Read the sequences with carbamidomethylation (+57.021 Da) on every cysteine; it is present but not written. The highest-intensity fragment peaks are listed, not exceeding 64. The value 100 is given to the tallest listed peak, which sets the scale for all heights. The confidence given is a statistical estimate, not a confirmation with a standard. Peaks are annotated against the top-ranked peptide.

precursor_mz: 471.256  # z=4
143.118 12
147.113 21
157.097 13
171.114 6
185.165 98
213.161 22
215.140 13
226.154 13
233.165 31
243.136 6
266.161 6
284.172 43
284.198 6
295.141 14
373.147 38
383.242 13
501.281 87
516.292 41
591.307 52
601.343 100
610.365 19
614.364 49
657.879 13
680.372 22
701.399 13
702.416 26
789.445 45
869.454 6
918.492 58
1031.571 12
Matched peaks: 147.113 -> y1 +K; 284.172 -> y2 +H; 383.242 -> y3 +V; 610.365 -> y5 +NI; 869.454 -> y7 +MQ; 591.307 -> y10²⁺ +PSQ; 226.154 -> b2 +KP; 501.281 -> b4 +QF; 614.364 -> b5 +L; 701.399 -> b6 +S; 266.161 -> y2-H2O
Best candidate: KPQFLSPSQMQNIVHK
Probability: 0.99
Mods: none | Chemical formula: C84H136N24O23S | Explained intensity: 36% | Bonds covered: 9 of 15 | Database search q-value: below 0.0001

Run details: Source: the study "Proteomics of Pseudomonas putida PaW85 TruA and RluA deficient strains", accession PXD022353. The sample derives from Pseudomonas putida KT2440. Experimental condition: strain: PaW85 (KT2440 isogenic); material: whole cells; genotype: rluA deletion; medium: M9 glucose + casamino acids; time: mid-log phase. Proteins were proteolysed with trypsin. Instrument for these spectra: LTQ Orbitrap XL.